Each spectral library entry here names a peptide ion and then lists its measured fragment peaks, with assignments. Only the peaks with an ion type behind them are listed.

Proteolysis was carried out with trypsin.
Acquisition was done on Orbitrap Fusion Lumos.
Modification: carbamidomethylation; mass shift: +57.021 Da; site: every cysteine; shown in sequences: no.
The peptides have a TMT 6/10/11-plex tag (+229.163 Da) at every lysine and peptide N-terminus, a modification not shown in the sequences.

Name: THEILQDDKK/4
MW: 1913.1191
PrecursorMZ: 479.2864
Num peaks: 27
101.071 1 imm. Q
102.055 10 imm. E
110.071 6 imm. H
230.170 28 intact tag
242.150 1 int. LQ
303.222 3 a1+
331.217 19 b1+
376.275 11 y1+
440.281 50 a2+
450.266 5 b2-H2O+
467.272 1 b6-H2O++
468.276 84 b2+
537.320 7 y5-H2O++
569.324 25 a3+
597.318 100 b3+
682.408 17 a4+
710.403 16 b4+
714.927 1 y8-H2O++
733.533 25 y2+
823.486 2 b5+
848.560 19 y3+
963.587 27 y4+
1073.634 2 y5-H2O+
1074.618 16 y5-NH3+
1091.644 37 y5+
1204.729 36 y6+
1317.811 5 y7+
Confidence in the match: 99%

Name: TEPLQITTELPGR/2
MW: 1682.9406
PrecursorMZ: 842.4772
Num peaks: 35
101.071 3 imm. Q
175.119 24 y1+
215.113 7 y2-NH3+
230.170 63 intact tag
303.222 13 a1+
312.166 28 y3-NH3+
329.192 37 y3+
331.217 36 b1+
339.202 19 int. PLQ
343.198 6 int. QIT
425.251 4 y4-NH3+
432.265 33 a2+
442.251 8 b2-H2O+
442.277 41 y4+
452.286 7 int. PLQI
553.332 6 int. PLQIT
557.313 9 b3+
571.320 8 y5+
642.403 8 a4+
670.397 16 b4+
672.367 6 y6+
770.460 7 a5+
773.414 16 y7+
798.455 43 b5+
833.473 9 precursor-H2O++
886.498 13 y8+
911.542 16 b6+
1012.584 10 b7+
1014.556 9 y9+
1095.623 9 b8-H2O+
1113.631 6 b8+
1224.694 100 y11+
1242.676 23 b9+
1353.740 15 y12+
1355.759 9 b10+
Confidence in the match: 99%

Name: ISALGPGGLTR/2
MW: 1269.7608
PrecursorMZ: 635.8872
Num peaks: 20
158.092 10 y1-NH3+
175.118 34 y1+
212.102 8 int. GPG
230.169 100 intact tag
259.139 10 y2-NH3+
315.259 39 a1+
343.253 25 b1+
430.285 24 b2+
473.326 12 a3+
501.322 23 b3+
614.405 25 b4+
626.878 8 precursor-H2O++
640.340 15 y7-NH3+
657.367 22 y7+
671.428 41 b5+
770.451 11 y8+
841.488 10 y9+
882.522 22 b8+
928.519 70 y10+
995.612 10 b9+
Confidence in the match: 99%

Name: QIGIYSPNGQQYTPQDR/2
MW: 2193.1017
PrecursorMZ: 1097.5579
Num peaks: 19
175.118 38 y1+
230.170 42 intact tag
330.233 29 a1+
358.228 100 b1+
471.312 23 b2+
498.231 13 y4-NH3+
515.256 27 y4+
528.334 59 b3+
613.420 21 a4+
641.416 36 b4+
776.484 14 a5+
804.481 28 b5+
891.513 18 b6+
1089.050 12 precursor-NH3++
1303.603 25 y11+
1390.631 13 y12+
1553.696 25 y13+
1723.795 25 y15+
1836.883 15 y16+
Confidence in the match: 99%